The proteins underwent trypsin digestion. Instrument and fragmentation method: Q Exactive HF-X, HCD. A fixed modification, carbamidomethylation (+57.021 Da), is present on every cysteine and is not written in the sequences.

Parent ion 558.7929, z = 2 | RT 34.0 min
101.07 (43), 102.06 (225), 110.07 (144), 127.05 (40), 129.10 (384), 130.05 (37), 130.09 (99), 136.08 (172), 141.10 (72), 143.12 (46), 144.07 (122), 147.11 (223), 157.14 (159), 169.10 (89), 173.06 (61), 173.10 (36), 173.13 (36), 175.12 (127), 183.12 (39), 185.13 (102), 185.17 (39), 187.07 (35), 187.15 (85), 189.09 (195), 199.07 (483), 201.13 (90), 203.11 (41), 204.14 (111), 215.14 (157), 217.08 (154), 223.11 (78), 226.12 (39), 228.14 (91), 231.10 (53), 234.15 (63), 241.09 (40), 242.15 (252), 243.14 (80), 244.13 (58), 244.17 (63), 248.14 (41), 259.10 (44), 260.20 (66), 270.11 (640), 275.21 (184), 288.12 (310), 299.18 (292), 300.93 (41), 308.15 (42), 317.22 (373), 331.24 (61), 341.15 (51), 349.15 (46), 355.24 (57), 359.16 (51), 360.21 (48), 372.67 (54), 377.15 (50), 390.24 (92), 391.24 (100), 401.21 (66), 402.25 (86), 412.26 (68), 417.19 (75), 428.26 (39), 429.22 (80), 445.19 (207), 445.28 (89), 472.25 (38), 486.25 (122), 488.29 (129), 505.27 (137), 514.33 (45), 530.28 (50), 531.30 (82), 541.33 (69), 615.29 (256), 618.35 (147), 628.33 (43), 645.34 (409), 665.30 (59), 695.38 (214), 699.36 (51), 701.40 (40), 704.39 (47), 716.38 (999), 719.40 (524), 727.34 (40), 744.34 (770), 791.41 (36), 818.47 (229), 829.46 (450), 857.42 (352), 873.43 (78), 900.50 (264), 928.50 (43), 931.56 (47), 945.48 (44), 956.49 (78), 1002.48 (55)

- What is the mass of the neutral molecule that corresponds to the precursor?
  The neutral mass is 1115.571 Da, from (m/z − 1.00728) × 2.

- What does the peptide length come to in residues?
  A total of 10 residues.

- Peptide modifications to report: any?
  No, none to report.

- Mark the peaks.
  716.38 is y6, 270.11 is b3-H2O, 199.07 is b2-H2O, 829.46 is y7, 645.34 is y5, 288.12 is b3, 299.18 is int. LAN, 900.50 is y8, 102.06 is immonium E, 189.09 is a2, 217.08 is b2, 175.12 is y1, 402.25 is y3, 531.30 is y4, 401.21 is b4, 699.36 is y6-NH3, 472.25 is b5

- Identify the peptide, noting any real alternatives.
    DTALANENIR | 99%
Looks chimeric with: RGNTGEELVTLDDKK/3 at m/z 558.97, with 147.11 is y1, 275.21 is y2, 390.24 is y3, 429.22 is b4, 486.25 is b5, 505.27 is y4, 618.35 is y5, 719.40 is y6, 744.34 is b7, 818.47 is y7, 857.42 is b8, 931.56 is y8, 956.49 is b9